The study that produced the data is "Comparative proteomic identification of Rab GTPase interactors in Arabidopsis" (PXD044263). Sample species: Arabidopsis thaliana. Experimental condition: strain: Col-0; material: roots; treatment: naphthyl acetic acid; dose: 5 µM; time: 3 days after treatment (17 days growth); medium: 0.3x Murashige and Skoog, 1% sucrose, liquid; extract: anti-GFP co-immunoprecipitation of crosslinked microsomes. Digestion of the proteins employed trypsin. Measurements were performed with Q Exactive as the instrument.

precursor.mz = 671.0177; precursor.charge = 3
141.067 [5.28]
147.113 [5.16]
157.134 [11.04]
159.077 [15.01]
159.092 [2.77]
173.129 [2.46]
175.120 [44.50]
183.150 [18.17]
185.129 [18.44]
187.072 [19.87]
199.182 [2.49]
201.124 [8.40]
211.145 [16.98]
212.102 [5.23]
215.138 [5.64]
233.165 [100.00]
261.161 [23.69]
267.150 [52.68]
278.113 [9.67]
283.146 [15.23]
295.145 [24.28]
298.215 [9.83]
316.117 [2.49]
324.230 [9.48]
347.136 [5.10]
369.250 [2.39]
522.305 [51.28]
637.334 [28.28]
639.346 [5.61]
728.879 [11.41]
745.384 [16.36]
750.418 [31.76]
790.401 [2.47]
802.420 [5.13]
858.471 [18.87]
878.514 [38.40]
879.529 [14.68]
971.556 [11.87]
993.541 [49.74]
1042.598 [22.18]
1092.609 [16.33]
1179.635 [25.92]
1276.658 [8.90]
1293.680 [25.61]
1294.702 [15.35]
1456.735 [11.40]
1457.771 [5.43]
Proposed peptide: FIFFYNSVDKLDSFLR - confident, 99%
Modified residues: none
Theoretical neutral mass: 2010.0251 Da
Mass error: +3.1 ppm
Share of listed intensity explained: 64%
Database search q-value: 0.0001
Order not fixed by the main ion series: F1-I2, S13-L15
Marked peaks: y1 = 175.120; y4 = 522.305; y5 = 637.334; y6 = 750.418; y7 = 878.514; y8 = 993.541; y9 = 1092.609; y10 = 1179.635; y11 = 1293.680; y12^2+ = 728.879; y13^2+ = 802.420; b2 = 261.161; y11-NH3 = 1276.658; a2 = 233.165; internal-FF-CO = 267.150; internal-YN = 278.113; internal-FF = 295.145